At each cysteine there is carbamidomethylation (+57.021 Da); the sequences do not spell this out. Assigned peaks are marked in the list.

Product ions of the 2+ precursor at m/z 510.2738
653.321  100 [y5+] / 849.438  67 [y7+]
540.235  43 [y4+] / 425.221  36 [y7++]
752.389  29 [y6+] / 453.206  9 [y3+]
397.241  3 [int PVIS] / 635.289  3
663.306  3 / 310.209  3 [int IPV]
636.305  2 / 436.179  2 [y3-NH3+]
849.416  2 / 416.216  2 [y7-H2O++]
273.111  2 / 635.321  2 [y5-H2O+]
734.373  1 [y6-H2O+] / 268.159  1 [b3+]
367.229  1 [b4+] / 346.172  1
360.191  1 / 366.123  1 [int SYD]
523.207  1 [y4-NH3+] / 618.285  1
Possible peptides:
- GIPVISYDR (prob. 99%)
Formula: C46H74N12O14
Calculated mass: 1018.5447 Da
Precursor mass error: -11.5 ppm
Bonds covered: 5 of 8

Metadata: The peptides result from digestion with trypsin.